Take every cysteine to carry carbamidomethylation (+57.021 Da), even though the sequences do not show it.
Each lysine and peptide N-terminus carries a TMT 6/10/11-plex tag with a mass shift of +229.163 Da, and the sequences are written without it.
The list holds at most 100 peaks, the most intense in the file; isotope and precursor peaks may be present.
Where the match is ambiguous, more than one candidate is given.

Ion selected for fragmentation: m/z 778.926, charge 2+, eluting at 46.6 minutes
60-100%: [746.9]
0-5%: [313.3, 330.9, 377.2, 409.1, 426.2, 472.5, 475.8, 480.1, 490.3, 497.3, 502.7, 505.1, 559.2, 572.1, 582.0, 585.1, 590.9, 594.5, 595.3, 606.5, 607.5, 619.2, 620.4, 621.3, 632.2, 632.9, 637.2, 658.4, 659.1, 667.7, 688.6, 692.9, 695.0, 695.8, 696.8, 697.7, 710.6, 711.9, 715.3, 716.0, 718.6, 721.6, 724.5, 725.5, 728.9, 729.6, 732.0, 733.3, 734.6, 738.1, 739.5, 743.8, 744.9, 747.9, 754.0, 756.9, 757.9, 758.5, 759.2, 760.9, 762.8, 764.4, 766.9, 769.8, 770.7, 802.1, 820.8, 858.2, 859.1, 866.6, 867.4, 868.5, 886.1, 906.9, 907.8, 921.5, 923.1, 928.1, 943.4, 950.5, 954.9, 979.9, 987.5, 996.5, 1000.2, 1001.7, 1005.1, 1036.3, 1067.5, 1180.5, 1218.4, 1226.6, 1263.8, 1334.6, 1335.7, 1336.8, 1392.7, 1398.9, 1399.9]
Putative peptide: M[Oxidation]IAGANFYIVGR (probable)
Modified residues: oxidation on M1; Molecular formula: C68[13C]4H114N17[15N]O18S; Calculated monoisotopic mass: 1555.8384 Da; Share of listed intensity explained: 1%; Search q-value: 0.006; Neutral mass: 1555.837 Da; Order taken from the database: M1-I2, A3-R12
Fragment annotation: y10 = 1067.5

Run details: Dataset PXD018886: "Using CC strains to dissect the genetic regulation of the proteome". In terms of species, the sample is from Mus musculus. Recorded for this sample: material: liver; strain: Collaborative Cross inbred strains (mixed); mixed: 10 Collaborative Cross mice of both sexes plus pooled reference channel. Proteolysis was carried out with trypsin. Instrument used: Orbitrap Fusion Lumos. Fragmentation used: CID. Fragment tolerance: 0.5 m/z.